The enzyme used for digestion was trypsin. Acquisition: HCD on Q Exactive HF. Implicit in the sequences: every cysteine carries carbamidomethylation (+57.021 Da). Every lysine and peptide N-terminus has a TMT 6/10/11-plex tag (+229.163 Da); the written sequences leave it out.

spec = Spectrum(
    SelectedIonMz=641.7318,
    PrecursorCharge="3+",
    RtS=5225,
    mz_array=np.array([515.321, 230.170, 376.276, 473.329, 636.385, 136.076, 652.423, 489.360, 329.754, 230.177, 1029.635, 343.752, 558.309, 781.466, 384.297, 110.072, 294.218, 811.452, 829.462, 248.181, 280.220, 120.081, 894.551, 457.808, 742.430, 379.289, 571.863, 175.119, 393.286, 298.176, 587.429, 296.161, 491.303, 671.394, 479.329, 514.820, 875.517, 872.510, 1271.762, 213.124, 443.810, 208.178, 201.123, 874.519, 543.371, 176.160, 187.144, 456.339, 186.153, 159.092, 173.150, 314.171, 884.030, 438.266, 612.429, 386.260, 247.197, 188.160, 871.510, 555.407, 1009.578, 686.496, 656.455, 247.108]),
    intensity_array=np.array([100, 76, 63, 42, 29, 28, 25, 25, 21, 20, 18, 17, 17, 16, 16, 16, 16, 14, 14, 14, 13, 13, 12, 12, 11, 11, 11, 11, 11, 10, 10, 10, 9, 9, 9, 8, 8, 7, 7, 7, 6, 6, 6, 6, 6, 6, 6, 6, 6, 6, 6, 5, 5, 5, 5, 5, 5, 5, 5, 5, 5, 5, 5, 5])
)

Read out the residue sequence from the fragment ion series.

Precursor m/z 641.7318, charge 3+, neutral mass 1922.174 Da.

The y-ion series, read from the C-terminus, with a start of 19.018 (water plus a proton):
y1 376.276: +357.258 = K(+229.16)
y2 489.360: +113.084 = L/I
y3 652.423: +163.063 = Y
y4 781.466: +129.043 = E
y5 894.551: +113.085 = L/I
y6 1009.578: +115.027 = D
Subtracting the last y ion from MH+: 913.60 = a gap, left open

b ladder from the N-terminus, baseline proton = 1.007:
b1 587.429: +586.422 = K(+229.16) with the terminal +229.16
b2 686.496: +99.067 = V
b? 1029.635: +343.139 = a gap, left open
b? 1271.762: +242.127 = a mass that would fit E + L/I
MH+ minus water minus the last b ion: 633.41 = a gap, left open

Between the cleavages of b 686.496 and y 1009.578, by the precursor mass: 228.11 = a mass that would fit D + L/I, or E + V

Putting the steps together: KV[228.11]DLEYLK. This is not a full sequence. Mass does not tell L from I, so L stands for either.

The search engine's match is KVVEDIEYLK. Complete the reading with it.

228.11 Da is VE, whose residues add up to 228.111.
Total: 1922.170 Da calculated, 1922.174 Da from the precursor.

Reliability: firm, 99%
Fragment matches: 376.276 y1 +K | 489.360 y2 +L | 652.423 y3 +Y | 781.466 y4 +E | 894.551 y5 +I | 1009.578 y6 +D | 587.429 b1 +K | 294.218 b1(2+) | 686.496 b2 +V | 343.752 b2(2+) | 393.286 b3(2+) +V | 457.808 b4(2+) +E | 1029.635 b5 +D | 515.321 b5(2+) | 571.863 b6(2+) +I | 1271.762 b7 +E | 636.385 b7(2+) | 136.076 immonium Y | 230.170 whole tag